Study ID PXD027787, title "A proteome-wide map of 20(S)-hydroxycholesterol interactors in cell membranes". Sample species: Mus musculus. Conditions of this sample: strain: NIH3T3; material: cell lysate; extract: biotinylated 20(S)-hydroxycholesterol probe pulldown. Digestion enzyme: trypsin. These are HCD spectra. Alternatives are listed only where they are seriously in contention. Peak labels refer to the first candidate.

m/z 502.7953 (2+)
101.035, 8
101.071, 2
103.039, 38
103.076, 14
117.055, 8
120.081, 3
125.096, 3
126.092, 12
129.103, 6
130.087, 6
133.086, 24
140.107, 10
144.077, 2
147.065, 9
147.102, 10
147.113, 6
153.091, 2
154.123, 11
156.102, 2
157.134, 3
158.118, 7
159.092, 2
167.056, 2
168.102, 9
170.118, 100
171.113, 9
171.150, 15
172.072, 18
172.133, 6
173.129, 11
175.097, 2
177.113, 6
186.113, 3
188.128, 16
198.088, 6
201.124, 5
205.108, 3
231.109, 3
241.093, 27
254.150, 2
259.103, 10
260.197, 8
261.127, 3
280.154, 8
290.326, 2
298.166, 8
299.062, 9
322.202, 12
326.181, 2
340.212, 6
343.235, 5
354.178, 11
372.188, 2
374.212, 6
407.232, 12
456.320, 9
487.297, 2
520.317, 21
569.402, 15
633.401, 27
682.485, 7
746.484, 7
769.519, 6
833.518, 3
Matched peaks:
y1: 147.113
y2: 260.197
y3: 407.232
y4: 520.317
y5: 633.401
y6: 746.484
y7: 833.518
b1: 101.035
b2: 172.072
b3: 259.103
b4: 372.188
y1-H2O: 129.103
y1-NH3: 130.087
y3-CH4SO: 343.235
y4-CH4SO: 456.320
y5-CH4SO: 569.402
y6-CH4SO: 682.485
y7-CH4SO: 769.519
b3-H2O: 241.093
b4-H2O: 354.178
a2: 144.077
a3: 231.109
int(LLM[Oxidation]): 374.212
int(LLLM[Oxidation]): 487.297
Putative IDs:
* [Carbamyl]-GASLLLM[Oxidation]LK - 0.85
Modified residues: carbamylation on the N-terminus and oxidation on M7
Precursor mass error: +2.4 ppm
Intensity explained: 36%
Taxon: Mus musculus
Observed mass: 1003.576 Da